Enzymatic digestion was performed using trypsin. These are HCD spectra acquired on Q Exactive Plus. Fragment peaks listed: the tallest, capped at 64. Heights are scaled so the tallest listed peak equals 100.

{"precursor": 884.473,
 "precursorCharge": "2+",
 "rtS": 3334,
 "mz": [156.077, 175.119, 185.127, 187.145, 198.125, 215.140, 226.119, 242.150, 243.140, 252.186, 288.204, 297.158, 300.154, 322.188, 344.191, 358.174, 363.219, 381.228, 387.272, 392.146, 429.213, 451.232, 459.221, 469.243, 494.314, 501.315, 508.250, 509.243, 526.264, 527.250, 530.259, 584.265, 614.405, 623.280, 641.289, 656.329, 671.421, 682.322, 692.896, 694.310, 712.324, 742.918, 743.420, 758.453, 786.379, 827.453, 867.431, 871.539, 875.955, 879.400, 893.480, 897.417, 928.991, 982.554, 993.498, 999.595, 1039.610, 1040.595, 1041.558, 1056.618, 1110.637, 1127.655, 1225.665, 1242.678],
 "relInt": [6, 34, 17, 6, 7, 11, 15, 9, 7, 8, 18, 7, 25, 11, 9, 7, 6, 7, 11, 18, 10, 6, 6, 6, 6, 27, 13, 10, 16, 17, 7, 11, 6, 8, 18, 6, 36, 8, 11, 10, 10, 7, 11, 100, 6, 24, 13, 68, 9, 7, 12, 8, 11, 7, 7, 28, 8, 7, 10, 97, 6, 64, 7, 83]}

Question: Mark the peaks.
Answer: 175.119 (y1+), 288.204 (y2+), 387.272 (y3+), 501.315 (y4+), 614.405 (y5+), 671.421 (y6+), 758.453 (y7+), 871.539 (y8+), 999.595 (y9+), 1056.618 (y10+), 1127.655 (y11+), 1242.678 (y12+), 742.918 (y13++), 526.264 (b4+), 641.289 (b5+), 712.324 (b6+), 897.417 (b8+), 1110.637 (y11-NH3+), 1225.665 (y12-NH3+), 508.250 (b4-H2O+), 623.280 (b5-H2O+), 879.400 (b8-H2O+), 875.955 (p-NH3++), 242.150 (int QI), 344.191 (int TK[+114.0429]), 358.174 (int K[+114.0429]D), 429.213 (int K[+114.0429]DA), 459.221 (int TK[+114.0429]D), 530.259 (int ATK[+114.0429]D), 743.420 (y13++ isotope)

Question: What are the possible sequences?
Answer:
1) [-17.0265]-QATK[+114.0429]DAGQISGLNVLR	99%

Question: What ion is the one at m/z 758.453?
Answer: m/z 758.453 corresponds to y7+, i.e. the last 7 residues (SGLNVLR), charge 1+.

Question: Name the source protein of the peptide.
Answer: Stress-70 protein, mitochondrial (HSPA9, P38646), residues 203 to 218.

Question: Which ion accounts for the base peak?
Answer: The peak at m/z 758.453 is assigned to y7+, which represents the last 7 residues (SGLNVLR), charge 1+.